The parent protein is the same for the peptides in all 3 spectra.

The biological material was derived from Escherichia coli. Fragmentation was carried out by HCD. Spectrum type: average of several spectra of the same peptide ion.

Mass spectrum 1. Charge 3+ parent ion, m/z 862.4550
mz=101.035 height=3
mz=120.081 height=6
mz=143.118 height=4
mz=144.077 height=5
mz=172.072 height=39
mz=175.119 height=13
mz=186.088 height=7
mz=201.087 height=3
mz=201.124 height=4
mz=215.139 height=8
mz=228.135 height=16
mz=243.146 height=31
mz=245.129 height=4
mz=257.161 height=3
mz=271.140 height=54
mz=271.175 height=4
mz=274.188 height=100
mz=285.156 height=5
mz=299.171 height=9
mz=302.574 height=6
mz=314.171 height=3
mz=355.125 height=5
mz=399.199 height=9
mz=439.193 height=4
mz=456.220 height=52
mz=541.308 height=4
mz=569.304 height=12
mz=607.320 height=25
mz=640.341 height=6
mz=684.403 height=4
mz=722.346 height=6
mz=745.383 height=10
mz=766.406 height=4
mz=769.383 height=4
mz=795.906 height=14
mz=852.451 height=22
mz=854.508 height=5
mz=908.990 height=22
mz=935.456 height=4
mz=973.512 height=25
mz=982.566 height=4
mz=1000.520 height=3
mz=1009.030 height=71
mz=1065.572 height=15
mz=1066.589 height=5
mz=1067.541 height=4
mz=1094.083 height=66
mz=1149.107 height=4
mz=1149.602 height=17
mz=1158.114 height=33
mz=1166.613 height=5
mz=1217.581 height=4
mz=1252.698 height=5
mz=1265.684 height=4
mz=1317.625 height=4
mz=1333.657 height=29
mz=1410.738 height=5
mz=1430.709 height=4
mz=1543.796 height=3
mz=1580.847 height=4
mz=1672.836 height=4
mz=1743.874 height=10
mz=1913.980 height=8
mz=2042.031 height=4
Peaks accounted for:
  175.119 y1 +R
  274.188 y2 +V
  607.320 y5 +FAD
  722.346 y6 +D
  935.456 y8 +NV
  1333.657 y12
  745.383 y13++ +R
  795.906 y14++ +T
  852.451 y15++ +I
  908.990 y16++ +L
  973.512 y17++ +E
  1009.030 y18++ +A
  1065.572 y19++ +I
  1094.083 y20++ +G
  1158.114 y21++ +Q
  101.035 b1 +[Carbamyl]-G
  172.072 b2 +A
  271.140 b3 +V
  399.199 b4 +Q
  456.220 b5 +G
  569.304 b6 +I
  640.341 b7 +A
  769.383 b8 +E
  1252.698 b12
  257.161 y2-NH3
  1000.520 y18-NH3++
  1149.107 y21-H2O++
  1149.602 y21-NH3++
  439.193 b5-NH3
  144.077 a2
  243.146 a3
  541.308 a6
  186.088 int(QG)
  201.087 int(AE)
  215.139 int(IT)
  228.135 int(VQ)
  245.129 int(LM)
  285.156 int(VQG)
  299.171 int(AVQ)
  314.171 int(IAE)
  120.081 F immonium
Matches:
  [Carbamyl]-GAVQGIAELITRPGLMNVDFADVR [99%]

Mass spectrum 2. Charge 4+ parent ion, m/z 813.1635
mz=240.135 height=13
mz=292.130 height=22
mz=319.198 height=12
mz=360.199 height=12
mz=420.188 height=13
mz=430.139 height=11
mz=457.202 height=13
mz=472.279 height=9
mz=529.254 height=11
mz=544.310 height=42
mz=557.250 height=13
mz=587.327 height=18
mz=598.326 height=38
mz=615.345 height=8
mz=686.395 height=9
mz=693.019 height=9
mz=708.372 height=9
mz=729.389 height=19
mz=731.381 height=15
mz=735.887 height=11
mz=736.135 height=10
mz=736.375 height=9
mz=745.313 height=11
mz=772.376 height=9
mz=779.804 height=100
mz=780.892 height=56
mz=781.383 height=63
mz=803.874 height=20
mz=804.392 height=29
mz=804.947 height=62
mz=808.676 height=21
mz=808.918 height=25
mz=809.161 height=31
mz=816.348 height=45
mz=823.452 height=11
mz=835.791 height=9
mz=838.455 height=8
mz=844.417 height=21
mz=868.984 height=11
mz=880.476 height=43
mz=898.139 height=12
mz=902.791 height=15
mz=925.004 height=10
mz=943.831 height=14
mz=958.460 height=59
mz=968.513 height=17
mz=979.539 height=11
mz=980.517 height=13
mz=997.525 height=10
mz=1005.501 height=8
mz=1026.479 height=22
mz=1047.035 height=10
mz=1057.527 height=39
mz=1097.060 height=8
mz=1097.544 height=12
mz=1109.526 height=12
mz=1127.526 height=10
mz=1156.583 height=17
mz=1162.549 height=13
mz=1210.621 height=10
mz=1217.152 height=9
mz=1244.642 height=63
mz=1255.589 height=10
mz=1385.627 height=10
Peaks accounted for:
  319.198 y3 +TAK
  544.310 y5 +PQ
  615.345 y6 +A
  729.389 y7 +N
  844.417 y8 +D
  958.460 y9 +N
  1057.527 y10 +V
  1156.583 y11 +V
  708.372 y19+++
  835.791 y23+++
  292.130 b2 +YQ
  420.188 b3 +Q
  557.250 b4 +H
  745.313 b6 +GM
  816.348 b7 +A
  457.202 b8++ +P
  1026.479 b9 +L
  1127.526 b10 +T
  1255.589 b11 +Q
  1097.060 b19++
  902.791 b24+++
  598.326 y6-NH3
  925.004 y17-NH3++
  1244.642 y23-NH3++
  1109.526 b10-H2O
  529.254 a4
  808.918 parent-NH3++++
  809.161 parent-NH3++++ isotope
  1097.544 b19++ isotope
Matches:
  YQQHGMAPLTQEQKPVAK[Carboxymethyl]VVNDNAPQTAK [99%]

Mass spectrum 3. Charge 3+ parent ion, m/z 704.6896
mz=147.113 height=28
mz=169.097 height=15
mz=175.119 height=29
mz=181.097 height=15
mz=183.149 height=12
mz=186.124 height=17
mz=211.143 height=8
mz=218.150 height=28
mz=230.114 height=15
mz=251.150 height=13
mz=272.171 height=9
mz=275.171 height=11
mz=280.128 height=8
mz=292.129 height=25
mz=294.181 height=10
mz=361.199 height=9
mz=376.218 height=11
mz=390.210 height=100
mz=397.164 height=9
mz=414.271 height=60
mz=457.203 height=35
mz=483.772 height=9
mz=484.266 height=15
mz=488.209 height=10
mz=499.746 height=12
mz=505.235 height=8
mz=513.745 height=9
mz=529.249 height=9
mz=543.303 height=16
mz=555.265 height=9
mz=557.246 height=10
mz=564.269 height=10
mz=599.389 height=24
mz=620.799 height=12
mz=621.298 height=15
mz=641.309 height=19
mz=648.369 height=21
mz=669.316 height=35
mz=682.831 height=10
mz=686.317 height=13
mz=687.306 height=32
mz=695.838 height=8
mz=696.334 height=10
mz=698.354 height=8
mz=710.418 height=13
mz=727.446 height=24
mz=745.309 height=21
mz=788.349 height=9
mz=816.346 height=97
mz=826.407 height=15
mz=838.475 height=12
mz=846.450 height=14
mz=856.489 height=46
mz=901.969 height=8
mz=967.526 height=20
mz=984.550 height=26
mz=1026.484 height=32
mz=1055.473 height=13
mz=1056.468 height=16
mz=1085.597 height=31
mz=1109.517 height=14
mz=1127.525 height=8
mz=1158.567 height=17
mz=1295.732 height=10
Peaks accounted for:
  147.113 y1 +K
  218.150 y2 +A
  414.271 y4 +PV
  292.129 b2 +YQ
  557.246 b4 +QH
  745.309 b6 +GM
  816.346 b7 +A
  457.203 b8++ +P
  1026.484 b9 +L
  513.745 b9++
  1127.525 b10 +T
  564.269 b10++
  967.526 y8-H2O
  484.266 y8-H2O++
  901.969 y16-H2O++
  505.235 b9-NH3++
  1109.517 b10-H2O
  555.265 b10-H2O++
  529.249 a4
  788.349 a7
  397.164 int(HGMA)
Matches:
  YQQHGMAPLTQEQK[Carboxymethyl]PVAK [98%]

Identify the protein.
Cell division protein FtsZ (ftsZ, P0A9A6).

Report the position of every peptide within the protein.
GAVQGIAELITRPGLMNVDFADVR (191-214), YQQHGMAPLTQEQKPVAK (339-356), YQQHGMAPLTQEQKPVAKVVNDNAPQTAK (339-367).

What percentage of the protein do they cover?
Residue count: 53 covered of 383 total (14%).